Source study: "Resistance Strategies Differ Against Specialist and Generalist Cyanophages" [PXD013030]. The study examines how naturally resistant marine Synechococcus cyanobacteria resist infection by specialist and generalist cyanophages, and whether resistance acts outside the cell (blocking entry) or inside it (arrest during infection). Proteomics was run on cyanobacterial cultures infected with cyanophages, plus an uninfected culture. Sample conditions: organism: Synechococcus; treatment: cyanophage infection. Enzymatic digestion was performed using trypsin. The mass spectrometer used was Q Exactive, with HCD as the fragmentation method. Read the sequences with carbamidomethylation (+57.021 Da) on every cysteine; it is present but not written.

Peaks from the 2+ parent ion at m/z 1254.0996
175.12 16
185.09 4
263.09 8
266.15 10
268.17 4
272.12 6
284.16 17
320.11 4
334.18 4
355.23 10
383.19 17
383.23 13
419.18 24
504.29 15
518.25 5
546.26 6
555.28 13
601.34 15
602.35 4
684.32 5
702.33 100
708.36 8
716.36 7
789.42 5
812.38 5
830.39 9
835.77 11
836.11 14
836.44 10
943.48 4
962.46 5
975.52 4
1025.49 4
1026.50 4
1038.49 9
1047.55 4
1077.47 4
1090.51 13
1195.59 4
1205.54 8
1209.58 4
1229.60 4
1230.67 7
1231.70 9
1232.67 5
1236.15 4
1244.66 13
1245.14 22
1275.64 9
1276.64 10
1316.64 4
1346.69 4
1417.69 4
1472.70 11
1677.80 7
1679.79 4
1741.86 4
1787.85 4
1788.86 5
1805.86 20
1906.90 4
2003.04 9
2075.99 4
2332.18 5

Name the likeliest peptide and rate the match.
GIYPAVDPLDSTSTM[+15.9949]LQPSVVGDE
Confidence: 99%

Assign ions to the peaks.
y7+ 702.33 | y4+ 419.18 | b17+ 1805.86 | internal PSV 284.16 | internal PAVD 383.19 | b6+ 601.34 | internal PSVV 383.23 | internal PSVVGD 555.28 | y10+ 1090.51 | internal PSV-H2O 266.15 | y8+ 830.39 | y2+ 263.09 | b7+ 716.36 | b16+ 1677.80 | internal VGD 272.12 | b17-H2O+ isotope 1788.86 | y7-H2O+ 684.32 | y5+ 518.25 | y8-H2O+ 812.38 | b17-CH4SO+ 1741.86 | y3+ 320.11 | internal PS 185.09 | internal PAV 268.17 | b13+ 1316.64 | b17-H2O+ 1787.85 | b12+ 1229.60 | y9+ 943.48 | b3+ 334.18 | b14+ 1417.69

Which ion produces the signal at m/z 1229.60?
The ion at m/z 1229.60 is b12+, corresponding to the first 12 residues (GIYPAVDPLDST), charge 1+.